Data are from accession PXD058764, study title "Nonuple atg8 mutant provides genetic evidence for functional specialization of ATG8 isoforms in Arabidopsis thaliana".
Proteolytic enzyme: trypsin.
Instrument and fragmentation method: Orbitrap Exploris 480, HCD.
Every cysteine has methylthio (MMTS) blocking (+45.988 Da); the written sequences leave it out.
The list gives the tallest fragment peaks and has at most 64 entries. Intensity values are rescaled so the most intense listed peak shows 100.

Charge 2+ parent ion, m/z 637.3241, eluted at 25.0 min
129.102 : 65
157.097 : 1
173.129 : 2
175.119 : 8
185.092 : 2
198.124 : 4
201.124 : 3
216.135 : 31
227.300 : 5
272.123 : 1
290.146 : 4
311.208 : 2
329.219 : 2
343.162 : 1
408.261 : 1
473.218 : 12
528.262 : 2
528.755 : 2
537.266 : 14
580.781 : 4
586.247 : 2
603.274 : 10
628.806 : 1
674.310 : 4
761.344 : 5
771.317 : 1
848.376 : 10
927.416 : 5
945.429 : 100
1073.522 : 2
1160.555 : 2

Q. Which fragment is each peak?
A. 175.12 (y1); 290.15 (y2); 603.27 (y5); 674.31 (y6); 761.34 (y7); 848.38 (y8); 945.43 (y9); 473.22 (y9 2+); 1073.52 (y10); 537.27 (y10 2+); 1160.56 (y11); 580.78 (y11 2+); 201.12 (b2); 329.22 (b3); 586.25 (y5-NH3); 927.42 (y9-H2O); 528.26 (y10-H2O 2+); 528.76 (y10-NH3 2+); 311.21 (b3-H2O); 408.26 (b4-H2O); 173.13 (a2); 628.81 (prec-NH3 2+); 157.10 (int PS-CO); 185.09 (int PS); 198.12 (int SK-H2O); 216.14 (int SK); 272.12 (int PSS); 343.16 (int PSSA)

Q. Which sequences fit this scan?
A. ISKPSSAPSEDR
Probability correct: 0.99

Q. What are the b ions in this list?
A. b2 and b3.